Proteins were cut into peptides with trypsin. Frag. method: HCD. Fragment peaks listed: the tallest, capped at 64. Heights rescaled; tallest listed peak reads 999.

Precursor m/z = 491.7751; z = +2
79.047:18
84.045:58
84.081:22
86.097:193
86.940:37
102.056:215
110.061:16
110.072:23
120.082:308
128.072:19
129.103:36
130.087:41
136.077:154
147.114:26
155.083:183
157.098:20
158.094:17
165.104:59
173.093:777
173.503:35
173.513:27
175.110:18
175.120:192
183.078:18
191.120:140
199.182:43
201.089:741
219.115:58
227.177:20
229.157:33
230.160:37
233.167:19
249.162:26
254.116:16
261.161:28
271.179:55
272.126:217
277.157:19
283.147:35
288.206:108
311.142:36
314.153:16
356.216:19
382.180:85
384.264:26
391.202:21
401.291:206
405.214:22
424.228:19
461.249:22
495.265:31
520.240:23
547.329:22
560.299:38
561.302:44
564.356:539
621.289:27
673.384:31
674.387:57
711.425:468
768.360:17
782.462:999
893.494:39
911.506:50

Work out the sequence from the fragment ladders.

The precursor is at m/z 491.7751, its charge is 2+, and its neutral mass is 981.536 Da.

y ions in order from the C-terminus, measured from water plus a proton (19.018):
y1 175.120: +156.102 = R
y2 288.206: +113.086 = L/I
y3 401.291: +113.085 = L/I
y4 564.356: +163.065 = Y
y5 711.425: +147.069 = F
y6 782.462: +71.037 = A
y7 911.506: +129.044 = E
Intact peptide (MH+) less the final y ion: 71.04 = A

For the b series, read from the N-terminus and start from a proton (1.007):
b2 201.089: +200.082 = a gap that fits A + E (order open)
b3 272.126: +71.037 = A

The peptide that matches is AEAFYILR, with a calculated mass of 981.528 Da. The masses do not tell L from I, so that choice is not read from the ladders.

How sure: 99%
Fragment matches:
y1	175.120
y2	288.206
y3	401.291
y4	564.356
y5	711.425
y5 2+	356.216
y6	782.462
y7	911.506
b2	201.089
b3	272.126
y1-NH3	158.094
y2-NH3	271.179
y3-NH3	384.264
y4-NH3	547.329
y7-H2O	893.494
b2-H2O	183.078
b3-H2O	254.116
a2	173.093
internal AF-CO	191.120
internal IL-CO	199.182
internal AF	219.115
internal IL	227.177
internal YI-CO	249.162
internal YI	277.157
internal FY-CO	283.147
internal FY	311.142
internal AFY	382.180
internal FYI	424.228
internal AFYI	495.265
immonium E-H2O	84.045
immonium L/I	86.097
immonium E	102.056
immonium F	120.082
immonium Y	136.077